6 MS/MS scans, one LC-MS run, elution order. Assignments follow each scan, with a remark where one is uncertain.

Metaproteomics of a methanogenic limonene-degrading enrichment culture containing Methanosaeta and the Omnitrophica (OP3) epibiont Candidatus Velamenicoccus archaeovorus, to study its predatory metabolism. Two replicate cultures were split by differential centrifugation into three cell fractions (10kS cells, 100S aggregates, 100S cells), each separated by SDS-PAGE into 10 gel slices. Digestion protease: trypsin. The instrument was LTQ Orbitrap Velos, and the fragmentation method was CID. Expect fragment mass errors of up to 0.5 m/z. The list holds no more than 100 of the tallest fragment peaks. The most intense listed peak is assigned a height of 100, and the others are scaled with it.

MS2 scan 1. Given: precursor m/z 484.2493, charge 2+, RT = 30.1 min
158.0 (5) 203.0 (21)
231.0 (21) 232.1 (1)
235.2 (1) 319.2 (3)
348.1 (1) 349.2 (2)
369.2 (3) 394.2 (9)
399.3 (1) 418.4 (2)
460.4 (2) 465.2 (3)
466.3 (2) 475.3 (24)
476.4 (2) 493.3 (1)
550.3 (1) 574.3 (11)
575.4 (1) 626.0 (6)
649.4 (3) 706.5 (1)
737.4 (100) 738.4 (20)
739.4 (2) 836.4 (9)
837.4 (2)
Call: MVYVGVGDK, 0.99
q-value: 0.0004
Marked peaks: 203.0 = a2+, 231.0 = b2+, 319.2 = y3+, 369.2 = y7++, 394.2 = b3+, 418.4 = y4+, 465.2 = a4+, 493.3 = b4+, 550.3 = b5+, 574.3 = y6+, 575.4 = y6+ isotope, 649.4 = b6+, 737.4 = y7+, 738.4 = y7+ isotope, 836.4 = y8+, 837.4 = y8+ isotope

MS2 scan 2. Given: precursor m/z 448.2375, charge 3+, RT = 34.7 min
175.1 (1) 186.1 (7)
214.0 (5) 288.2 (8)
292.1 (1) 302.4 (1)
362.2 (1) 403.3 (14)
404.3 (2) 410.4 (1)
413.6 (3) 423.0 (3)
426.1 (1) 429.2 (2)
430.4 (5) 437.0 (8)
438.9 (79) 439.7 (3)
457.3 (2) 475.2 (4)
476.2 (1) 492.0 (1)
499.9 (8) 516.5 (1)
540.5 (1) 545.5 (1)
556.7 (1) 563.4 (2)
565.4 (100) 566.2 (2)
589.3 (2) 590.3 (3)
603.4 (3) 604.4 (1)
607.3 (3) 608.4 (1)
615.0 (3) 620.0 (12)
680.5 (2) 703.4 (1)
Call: NVMANHLAMITK, 0.90
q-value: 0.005
Marked peaks: 186.1 = a2+, 214.0 = b2+, 475.2 = y4-NH3+, 476.2 = y4-NH3+ isotope, 499.9 = y9++, 565.4 = y10++, 615.0 = y11++

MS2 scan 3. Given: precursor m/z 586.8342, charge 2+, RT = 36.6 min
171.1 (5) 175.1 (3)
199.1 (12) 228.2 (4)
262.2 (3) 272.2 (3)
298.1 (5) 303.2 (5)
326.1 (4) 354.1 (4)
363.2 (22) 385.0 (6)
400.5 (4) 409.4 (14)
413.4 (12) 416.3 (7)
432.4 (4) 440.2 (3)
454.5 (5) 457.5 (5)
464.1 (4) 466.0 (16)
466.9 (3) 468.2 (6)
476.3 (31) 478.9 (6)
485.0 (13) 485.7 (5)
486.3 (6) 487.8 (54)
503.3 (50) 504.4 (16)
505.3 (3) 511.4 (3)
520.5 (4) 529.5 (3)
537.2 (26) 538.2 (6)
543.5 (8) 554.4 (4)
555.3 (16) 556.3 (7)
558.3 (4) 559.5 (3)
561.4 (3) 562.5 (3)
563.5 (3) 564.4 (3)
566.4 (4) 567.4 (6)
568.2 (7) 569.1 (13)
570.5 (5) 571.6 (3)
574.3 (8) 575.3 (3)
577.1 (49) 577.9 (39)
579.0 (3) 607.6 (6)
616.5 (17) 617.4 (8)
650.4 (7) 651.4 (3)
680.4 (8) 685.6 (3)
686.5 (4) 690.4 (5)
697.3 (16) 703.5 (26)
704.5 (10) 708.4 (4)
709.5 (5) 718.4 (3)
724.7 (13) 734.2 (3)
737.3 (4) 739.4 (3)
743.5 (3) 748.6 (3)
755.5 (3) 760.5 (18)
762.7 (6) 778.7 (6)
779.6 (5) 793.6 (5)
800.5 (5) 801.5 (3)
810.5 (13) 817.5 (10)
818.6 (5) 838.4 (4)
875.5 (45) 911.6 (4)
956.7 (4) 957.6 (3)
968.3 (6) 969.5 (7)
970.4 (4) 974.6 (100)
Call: VVVDGNIITSR, 0.50 / VVVDGNLITSR, 0.50
The sequence fits with Ile and with Leu.
Marked peaks (first sequence): 175.1 = y1+, 199.1 = b2+, 262.2 = y2+, 363.2 = y3+, 413.4 = b4+, 476.3 = y4+, 487.8 = y9++, 537.2 = y10++, 566.4 = b6-H2O+, 567.4 = b6-NH3+, 680.4 = b7-NH3+, 697.3 = b7+, 703.5 = y6+, 704.5 = y6+ isotope, 760.5 = y7+, 810.5 = b8+, 875.5 = y8+, 911.6 = b9+, 974.6 = y9+

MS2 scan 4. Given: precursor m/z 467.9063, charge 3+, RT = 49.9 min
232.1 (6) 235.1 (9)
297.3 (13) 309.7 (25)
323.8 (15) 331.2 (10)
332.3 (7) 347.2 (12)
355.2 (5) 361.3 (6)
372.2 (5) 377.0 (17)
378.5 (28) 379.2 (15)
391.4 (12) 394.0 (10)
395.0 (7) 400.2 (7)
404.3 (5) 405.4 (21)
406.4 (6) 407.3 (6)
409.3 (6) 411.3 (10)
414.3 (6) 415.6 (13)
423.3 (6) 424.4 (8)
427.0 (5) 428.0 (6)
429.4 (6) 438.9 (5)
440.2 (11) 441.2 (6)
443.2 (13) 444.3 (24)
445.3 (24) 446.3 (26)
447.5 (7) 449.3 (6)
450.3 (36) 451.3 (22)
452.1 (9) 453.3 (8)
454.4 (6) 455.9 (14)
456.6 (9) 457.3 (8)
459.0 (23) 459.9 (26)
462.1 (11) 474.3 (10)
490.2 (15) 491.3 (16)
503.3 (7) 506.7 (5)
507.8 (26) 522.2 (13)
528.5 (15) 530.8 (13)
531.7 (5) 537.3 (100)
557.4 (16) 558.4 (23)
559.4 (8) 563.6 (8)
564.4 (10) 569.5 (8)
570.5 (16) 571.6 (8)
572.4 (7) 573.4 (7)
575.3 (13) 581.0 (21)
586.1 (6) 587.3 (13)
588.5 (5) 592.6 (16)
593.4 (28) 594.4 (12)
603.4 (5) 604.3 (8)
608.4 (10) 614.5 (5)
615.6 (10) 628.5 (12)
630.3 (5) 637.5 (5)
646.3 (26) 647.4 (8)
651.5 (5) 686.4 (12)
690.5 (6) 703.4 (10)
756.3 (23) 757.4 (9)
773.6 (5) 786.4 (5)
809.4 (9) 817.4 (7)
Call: SMKDIAYFVAEK, 0.99
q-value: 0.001
Marked peaks: 323.8 = b6++, 347.2 = y3+ or b3+, 405.4 = b7++ or y7-H2O++, 446.3 = y4+, 447.5 = y4+ isotope, 528.5 = y9++ or b9++, 575.3 = b5+ or y5-H2O+, 592.6 = y10++, 593.4 = y5+, 594.4 = y5+ isotope, 628.5 = b11++, 646.3 = b6+, 647.4 = b6+ isotope, 756.3 = y6+, 757.4 = y6+ isotope, 809.4 = b7+

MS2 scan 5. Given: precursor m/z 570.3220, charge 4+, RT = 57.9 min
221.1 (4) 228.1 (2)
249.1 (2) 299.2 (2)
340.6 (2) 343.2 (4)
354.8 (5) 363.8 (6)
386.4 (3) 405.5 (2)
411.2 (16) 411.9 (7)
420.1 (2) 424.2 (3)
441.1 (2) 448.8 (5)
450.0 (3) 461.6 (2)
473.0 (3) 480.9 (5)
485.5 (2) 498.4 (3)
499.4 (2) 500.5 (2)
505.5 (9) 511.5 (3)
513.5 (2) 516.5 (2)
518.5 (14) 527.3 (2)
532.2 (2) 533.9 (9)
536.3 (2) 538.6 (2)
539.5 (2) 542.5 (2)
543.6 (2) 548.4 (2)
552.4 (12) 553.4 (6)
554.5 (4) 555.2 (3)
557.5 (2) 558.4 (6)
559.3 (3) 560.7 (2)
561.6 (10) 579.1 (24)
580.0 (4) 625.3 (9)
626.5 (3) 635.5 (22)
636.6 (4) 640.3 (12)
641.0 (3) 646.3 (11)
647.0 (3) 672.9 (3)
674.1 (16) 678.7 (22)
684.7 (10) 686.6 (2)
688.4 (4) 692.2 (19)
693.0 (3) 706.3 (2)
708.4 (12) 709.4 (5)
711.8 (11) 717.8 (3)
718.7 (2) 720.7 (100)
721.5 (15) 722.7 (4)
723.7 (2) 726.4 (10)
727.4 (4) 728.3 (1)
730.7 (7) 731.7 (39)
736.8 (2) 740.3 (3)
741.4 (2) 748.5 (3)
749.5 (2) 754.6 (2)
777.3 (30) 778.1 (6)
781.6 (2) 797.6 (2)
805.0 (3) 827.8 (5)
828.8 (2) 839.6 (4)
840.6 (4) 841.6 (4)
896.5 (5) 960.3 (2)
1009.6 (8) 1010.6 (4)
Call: AGVDPNATLGLLPDAEIDKLKK, 0.99
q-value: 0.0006
Marked peaks: 343.2 = b4+, 505.5 = b11++, 518.5 = y14+++, 552.4 = y15+++, 579.1 = y10++, 625.3 = b7+, 626.5 = b7+ isotope, 635.5 = y11++, 646.3 = y18+++, 684.7 = y19+++, 692.2 = y12++, 708.4 = b8-H2O+, 720.7 = y13++, 726.4 = b8+, 727.4 = b8+ isotope, 777.3 = y14++, 839.6 = b9+, 896.5 = b10+, 1009.6 = b11+, 1010.6 = b11+ isotope

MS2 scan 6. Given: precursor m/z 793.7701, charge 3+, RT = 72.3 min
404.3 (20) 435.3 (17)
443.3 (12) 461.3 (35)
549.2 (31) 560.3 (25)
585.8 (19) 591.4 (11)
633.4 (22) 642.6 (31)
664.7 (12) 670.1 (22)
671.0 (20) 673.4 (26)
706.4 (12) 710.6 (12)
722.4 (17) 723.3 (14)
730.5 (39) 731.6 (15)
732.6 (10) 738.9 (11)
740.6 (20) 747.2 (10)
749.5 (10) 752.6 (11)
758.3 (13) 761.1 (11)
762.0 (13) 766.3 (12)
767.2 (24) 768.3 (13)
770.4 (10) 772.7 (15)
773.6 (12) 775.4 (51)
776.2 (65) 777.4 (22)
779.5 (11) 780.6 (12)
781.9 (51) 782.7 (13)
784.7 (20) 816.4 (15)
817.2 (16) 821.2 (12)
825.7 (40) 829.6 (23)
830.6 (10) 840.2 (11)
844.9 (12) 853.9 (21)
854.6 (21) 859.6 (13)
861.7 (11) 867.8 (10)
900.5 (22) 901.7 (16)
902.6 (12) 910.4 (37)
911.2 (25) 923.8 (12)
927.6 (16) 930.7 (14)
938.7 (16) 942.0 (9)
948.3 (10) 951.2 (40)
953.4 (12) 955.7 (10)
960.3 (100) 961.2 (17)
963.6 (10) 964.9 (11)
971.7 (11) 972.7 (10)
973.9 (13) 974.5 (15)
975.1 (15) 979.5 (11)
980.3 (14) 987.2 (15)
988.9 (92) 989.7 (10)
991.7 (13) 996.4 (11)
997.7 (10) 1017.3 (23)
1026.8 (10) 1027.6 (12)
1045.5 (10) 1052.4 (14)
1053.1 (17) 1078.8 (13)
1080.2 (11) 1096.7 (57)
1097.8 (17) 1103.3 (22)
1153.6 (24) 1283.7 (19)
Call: NRDGDLVGTIELPVAVGLVGGATR, 0.99
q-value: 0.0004
Marked peaks: 404.3 = y4+, 461.3 = y5+, 549.2 = y12++, 560.3 = y6+, 585.8 = b11++, 642.6 = b12++, 670.1 = y14++, 673.4 = y7+, 730.5 = y8+, 731.6 = y8+ isotope, 740.6 = b14++, 770.4 = b7+, 776.2 = b15++, 825.7 = b16++, 829.6 = y9+, 830.6 = y9+ isotope, 900.5 = y10+, 901.7 = y10+ isotope, 910.4 = b18++ or b9-H2O+, 951.2 = b19-H2O++, 960.3 = b19++, 988.9 = b20++, 997.7 = y21++, 1017.3 = b21++, 1096.7 = y12+, 1097.8 = y12+ isotope, 1103.3 = b23++, 1283.7 = b12+